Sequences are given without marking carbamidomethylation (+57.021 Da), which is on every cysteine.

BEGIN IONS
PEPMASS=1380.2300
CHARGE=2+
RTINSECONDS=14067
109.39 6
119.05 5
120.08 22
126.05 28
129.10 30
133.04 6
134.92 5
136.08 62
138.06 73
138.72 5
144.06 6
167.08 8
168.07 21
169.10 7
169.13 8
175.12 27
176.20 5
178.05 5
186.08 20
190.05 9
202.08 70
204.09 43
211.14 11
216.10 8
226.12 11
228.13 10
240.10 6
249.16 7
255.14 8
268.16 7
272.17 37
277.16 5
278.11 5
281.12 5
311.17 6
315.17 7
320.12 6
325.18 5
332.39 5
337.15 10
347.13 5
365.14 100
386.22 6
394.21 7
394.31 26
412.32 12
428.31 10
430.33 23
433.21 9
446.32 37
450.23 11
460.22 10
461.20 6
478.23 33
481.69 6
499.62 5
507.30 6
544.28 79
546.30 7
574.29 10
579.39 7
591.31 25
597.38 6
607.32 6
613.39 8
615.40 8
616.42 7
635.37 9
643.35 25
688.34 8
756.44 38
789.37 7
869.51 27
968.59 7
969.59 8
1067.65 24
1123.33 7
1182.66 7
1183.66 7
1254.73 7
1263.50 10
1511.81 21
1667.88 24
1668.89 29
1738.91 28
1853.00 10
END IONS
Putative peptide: SNYLLN[Deamidated]TTIAGVEEADVVLLVGTNPR
Assignment confidence: 85%
Other contenders: SNYLLNTTIAGVEEADVVLLVGTNPR with an M+1 precursor, probability 15%
Modifications: deamidation on N6; Formula: C121H199N31O42; Monoisotopic mass: 2758.4389 Da; Mass error: +2.4 ppm; Backbone bonds with an ion: 16 of 25; Protein: NADH-ubiquinone oxidoreductase 75 kDa subunit, mitochondrial (NDUFS1, P28331); Observed mass: 2758.445 Da
Peak identities (top candidate): 136.08 -> imm Y, 175.12 -> y1, 202.08 -> b2, 216.10 -> int(TN), 228.13 -> int(AGV), 249.16 -> int(YL-CO), 255.14 -> y2-NH3, 272.17 -> y2, 277.16 -> int(YL), 278.11 -> int(NY), 337.15 -> a3, 347.13 -> b3-H2O, 365.14 -> b3, 386.22 -> y3, 450.23 -> a4, 460.22 -> b4-H2O, 461.20 -> b4-NH3, 478.23 -> b4, 544.28 -> y5, 574.29 -> b5-NH3, 591.31 -> b5, 643.35 -> y6, 688.34 -> b6-H2O, 756.44 -> y7, 789.37 -> b7-H2O, 869.51 -> y8, 968.59 -> y9, 969.59 -> y9 isotope, 1067.65 -> y10, 1511.81 -> y14, 1667.88 -> y16, 1668.89 -> y16 isotope, 1738.91 -> y17

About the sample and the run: Derived from Homo sapiens. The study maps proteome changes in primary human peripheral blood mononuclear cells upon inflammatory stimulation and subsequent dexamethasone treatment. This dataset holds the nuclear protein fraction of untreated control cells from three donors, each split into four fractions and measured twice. Sample details: material: peripheral blood mononuclear cells; treatment: untreated control; extract: nuclear proteins; method: Q Exactive LC-MS/MS. The digestion used trypsin. Fragmentation technique: HCD.